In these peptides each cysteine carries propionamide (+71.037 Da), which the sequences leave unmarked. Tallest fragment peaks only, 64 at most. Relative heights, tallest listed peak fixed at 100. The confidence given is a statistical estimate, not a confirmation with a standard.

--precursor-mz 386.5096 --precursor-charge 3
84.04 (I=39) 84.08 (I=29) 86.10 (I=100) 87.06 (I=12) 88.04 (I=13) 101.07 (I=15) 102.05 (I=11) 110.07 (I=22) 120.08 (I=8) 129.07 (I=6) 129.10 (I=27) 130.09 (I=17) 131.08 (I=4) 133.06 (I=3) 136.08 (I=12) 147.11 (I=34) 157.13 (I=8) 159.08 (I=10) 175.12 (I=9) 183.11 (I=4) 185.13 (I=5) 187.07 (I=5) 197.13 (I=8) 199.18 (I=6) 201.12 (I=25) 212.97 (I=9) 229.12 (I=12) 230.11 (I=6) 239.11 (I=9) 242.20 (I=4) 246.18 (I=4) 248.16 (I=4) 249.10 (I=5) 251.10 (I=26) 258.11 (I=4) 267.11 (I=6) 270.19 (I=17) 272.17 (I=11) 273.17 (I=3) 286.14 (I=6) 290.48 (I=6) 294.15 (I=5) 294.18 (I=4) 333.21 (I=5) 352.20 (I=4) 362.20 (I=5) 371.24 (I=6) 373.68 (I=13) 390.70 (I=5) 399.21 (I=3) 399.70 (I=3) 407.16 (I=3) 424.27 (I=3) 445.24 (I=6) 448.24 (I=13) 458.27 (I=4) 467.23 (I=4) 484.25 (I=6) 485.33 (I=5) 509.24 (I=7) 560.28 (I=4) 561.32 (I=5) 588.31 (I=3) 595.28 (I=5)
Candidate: DYQELM(ox)NTK
Match probability: 99%
Formula: C48H76N12O19S
Theoretical neutral mass: 1156.5070 Da
Precursor mass error: -0.1 ppm
Share of listed intensity explained: 52%
Bonds covered: 5 of 8
Peak annotations: {"84.04": "E-H2O immonium", "84.08": "K-NH3 immonium", "86.10": "L/I immonium", "87.06": "N immonium", "88.04": "a_1", "101.07": "Q immonium", "102.05": "E immonium", "129.10": "y_1-H2O", "130.09": "y_1-NH3", "136.08": "Y immonium", "147.11": "y_1", "248.16": "y_2", "251.10": "a_2", "362.20": "y_3", "407.16": "b_3", "445.24": "y_4-CH4SO", "509.24": "y_4"}

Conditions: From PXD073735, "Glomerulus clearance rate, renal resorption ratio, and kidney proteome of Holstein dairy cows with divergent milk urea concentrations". Sample organism: Bos taurus. Proteins were cut into peptides with trypsin. The instrument was Q Exactive HF.